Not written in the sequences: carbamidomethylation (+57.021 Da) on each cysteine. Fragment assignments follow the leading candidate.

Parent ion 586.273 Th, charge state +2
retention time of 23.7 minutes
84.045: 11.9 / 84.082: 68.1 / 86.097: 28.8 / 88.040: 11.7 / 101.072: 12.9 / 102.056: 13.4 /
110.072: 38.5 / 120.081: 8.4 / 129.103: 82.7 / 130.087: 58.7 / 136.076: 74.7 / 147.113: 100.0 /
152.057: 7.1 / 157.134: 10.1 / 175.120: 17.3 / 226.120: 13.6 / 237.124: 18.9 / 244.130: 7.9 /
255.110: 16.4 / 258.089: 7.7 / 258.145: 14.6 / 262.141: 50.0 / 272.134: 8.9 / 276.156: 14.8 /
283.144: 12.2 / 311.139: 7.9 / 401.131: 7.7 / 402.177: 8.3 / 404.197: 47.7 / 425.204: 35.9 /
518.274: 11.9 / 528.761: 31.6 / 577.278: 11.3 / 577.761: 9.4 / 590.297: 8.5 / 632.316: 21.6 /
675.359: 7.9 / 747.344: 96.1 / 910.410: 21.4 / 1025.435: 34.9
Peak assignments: {"147.11": "y1", "262.14": "y2", "425.20": "y3", "528.76": "y8^2", "272.13": "b2", "518.27": "b4", "632.32": "b5", "747.34": "b6", "910.41": "b7", "1025.44": "b8", "129.10": "y1-18", "130.09": "y1-17", "244.13": "y2-18", "255.11": "b2-17", "402.18": "b3-17", "88.04": "a1", "577.76": "prec-17^2", "84.08": "immonium K-17", "120.08": "immonium F", "136.08": "immonium Y"}
Best match: DRFVNDYDK - 0.99
Elemental formula: C51H74N14O18
Share of listed intensity explained: 71%
Bond coverage: 7 of 8
Neutral mass: 1170.531 Da

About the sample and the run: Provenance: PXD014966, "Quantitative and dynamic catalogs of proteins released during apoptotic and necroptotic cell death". Organism of origin: Homo sapiens. Recorded for this sample: time: 1 h; method: label-free. Enzyme used for proteolysis: trypsin. Spectra were acquired by HCD fragmentation.